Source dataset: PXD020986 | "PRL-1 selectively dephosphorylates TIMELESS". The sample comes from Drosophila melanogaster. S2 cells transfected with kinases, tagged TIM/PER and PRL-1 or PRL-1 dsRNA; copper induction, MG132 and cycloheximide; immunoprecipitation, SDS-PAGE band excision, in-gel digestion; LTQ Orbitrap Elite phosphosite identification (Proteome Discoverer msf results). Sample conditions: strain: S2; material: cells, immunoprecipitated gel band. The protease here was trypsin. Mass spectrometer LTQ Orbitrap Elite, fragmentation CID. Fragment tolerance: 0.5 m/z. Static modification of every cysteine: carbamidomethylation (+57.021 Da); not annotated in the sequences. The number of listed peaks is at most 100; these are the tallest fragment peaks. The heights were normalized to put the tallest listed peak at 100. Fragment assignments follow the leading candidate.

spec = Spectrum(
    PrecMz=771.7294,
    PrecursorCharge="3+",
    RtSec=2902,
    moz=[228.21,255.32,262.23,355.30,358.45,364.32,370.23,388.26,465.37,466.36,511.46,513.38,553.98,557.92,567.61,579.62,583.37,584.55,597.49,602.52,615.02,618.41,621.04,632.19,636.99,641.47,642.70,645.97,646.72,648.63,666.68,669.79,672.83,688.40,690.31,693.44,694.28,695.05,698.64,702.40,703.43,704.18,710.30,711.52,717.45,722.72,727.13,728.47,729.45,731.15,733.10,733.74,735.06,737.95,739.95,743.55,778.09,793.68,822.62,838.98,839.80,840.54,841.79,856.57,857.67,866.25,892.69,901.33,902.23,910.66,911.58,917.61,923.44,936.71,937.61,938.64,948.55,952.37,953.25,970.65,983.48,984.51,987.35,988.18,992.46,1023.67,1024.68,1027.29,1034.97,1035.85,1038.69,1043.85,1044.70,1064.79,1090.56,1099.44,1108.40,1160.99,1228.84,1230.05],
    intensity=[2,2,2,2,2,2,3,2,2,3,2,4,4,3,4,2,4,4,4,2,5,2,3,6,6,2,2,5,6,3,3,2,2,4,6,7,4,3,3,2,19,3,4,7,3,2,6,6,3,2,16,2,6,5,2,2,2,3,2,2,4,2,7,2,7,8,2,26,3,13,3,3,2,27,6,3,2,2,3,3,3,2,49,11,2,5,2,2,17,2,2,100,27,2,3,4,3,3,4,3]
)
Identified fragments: y2 = 262.23, y5 = 583.37, y6 = 711.52, y8 = 910.66, y9 = 1023.67, y16++ = 901.33, y17++ = 936.71, y18++ = 987.35, y19++ = 1043.85, b5 = 513.38, b6 = 584.55, y19-H2O++ = 1034.97, y20-H2O+++ = 733.10, y8 isotope = 911.58, y9 isotope = 1024.68
Leading candidate: VQLTAAQEQHALLAQQYASDK
Conf.: 99%
Alternative assignments: none
Chemical formula: C100H161N29O34 | Calculated mass: 2312.1761 Da | Precursor error: -4.2 ppm | Matched intensity: 46% | Cleavages seen: 10 of 20 | Species: Drosophila melanogaster | Precursor neutral mass: 2312.166 Da | Order not shown by the fragments: V1-Q2, Q7-L12, A14-Q15, Y17-S19, D20-K21